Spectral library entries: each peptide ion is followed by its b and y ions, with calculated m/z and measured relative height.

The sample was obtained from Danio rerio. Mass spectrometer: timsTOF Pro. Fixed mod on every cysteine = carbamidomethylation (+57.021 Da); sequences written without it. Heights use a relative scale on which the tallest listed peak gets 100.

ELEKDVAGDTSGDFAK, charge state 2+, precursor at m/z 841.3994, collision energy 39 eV
243.134 54 b2
365.218 22 y3
372.177 24 b3
480.245 53 y4
615.298 36 b5
624.299 40 y6
714.367 100 b6
725.346 26 y7
785.404 13 b7
840.373 58 y8
842.425 40 b8
897.395 42 y9
968.432 40 y10
1067.500 22 y11

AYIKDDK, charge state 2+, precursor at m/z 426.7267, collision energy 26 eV
235.108 29 b2
262.140 49 y2
348.192 14 b3
377.167 32 y3
505.262 60 y4
591.314 28 b5
618.346 100 y5
706.341 15 b6
781.409 9 y6

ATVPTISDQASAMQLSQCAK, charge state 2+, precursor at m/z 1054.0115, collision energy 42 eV
218.150 35 y2
378.181 41 y3
470.261 20 b5
506.239 37 y4
583.345 100 b6
593.271 67 y5
670.377 31 b7
706.355 30 y6
785.404 42 b8
834.414 18 y7
913.463 24 b9
965.454 8 y8
984.500 8 b10
1036.491 24 y9
1071.532 34 b11
1123.523 8 y10
1194.561 32 y11
1437.646 11 y13
1524.678 19 y14

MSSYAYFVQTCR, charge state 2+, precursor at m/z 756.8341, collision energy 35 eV
306.112 24 b3
335.150 100 y2
436.197 59 y3
469.175 12 b4
540.212 79 b5
564.256 51 y4
663.324 35 y5
703.276 52 b6
810.393 12 y6
850.344 16 b7
949.412 12 b8
973.456 28 y7
1044.493 45 y8
1207.557 55 y9